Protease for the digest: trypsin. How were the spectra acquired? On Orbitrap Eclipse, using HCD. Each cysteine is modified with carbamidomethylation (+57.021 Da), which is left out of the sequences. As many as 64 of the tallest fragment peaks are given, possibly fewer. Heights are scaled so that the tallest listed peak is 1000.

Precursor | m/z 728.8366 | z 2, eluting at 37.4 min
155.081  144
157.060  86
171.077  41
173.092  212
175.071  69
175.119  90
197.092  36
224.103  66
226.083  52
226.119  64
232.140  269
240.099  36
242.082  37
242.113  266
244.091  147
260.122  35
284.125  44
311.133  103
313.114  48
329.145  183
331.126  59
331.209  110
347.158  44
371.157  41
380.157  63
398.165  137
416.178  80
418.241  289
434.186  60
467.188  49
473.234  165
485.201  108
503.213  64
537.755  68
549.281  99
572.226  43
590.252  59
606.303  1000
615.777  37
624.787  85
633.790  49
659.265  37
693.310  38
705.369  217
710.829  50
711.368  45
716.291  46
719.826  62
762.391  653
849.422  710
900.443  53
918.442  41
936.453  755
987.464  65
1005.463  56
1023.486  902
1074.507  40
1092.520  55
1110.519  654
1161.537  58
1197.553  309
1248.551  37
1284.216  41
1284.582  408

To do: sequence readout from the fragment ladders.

Precursor m/z 728.8366 at 2+ works out to 1455.659 Da neutral mass.

y ions read from the C-terminal end; the starting point is water plus a proton (19.018):
y1 175.119: +156.101 = R
y2 232.140: +57.021 = G
y3 331.209: +99.069 = V
y4 418.241: +87.032 = S
y5 549.281: +131.040 = M
y6 606.303: +57.022 = G
y7 705.369: +99.066 = V
y8 762.391: +57.022 = G
y9 849.422: +87.031 = S
y10 936.453: +87.031 = S
y11 1023.486: +87.033 = S
y12 1110.519: +87.033 = S
y13 1197.553: +87.034 = S
y14 1284.582: +87.029 = S
Last y -> MH+ (whole peptide): 172.08 = a gap consistent with A + T

Start at 1.007 (a proton) and follow the b series from the N-terminus:
b2 173.092: +172.085 = a gap consistent with A + T
b3 260.122: +87.030 = S
b4 347.158: +87.036 = S
b5 434.186: +87.028 = S

Reading, N- to C-terminus: [gap 172.085]SSSSSSGVGMSVGR (unresolved stretches are given as masses).

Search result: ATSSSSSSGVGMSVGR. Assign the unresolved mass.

Gap 172.085 -> AT (172.085)
The peptide's calculated mass is 1455.662 Da.

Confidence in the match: 99%
Peak annotations: 175.119 y(1), 232.140 y(2), 331.209 y(3), 418.241 y(4), 549.281 y(5), 606.303 y(6), 705.369 y(7), 762.391 y(8), 849.422 y(9), 936.453 y(10), 1023.486 y(11), 1110.519 y(12), 1197.553 y(13), 1284.582 y(14), 173.092 b(2), 260.122 b(3), 347.158 b(4), 434.186 b(5), 918.442 y(10)-H2O, 633.790 y(14)-H2O++, 155.081 b(2)-H2O, 242.113 b(3)-H2O, 329.145 b(4)-H2O, 416.178 b(5)-H2O, 503.213 b(6)-H2O, 719.826 precursor-H2O++, 157.060 internal SS-H2O, 175.071 internal SS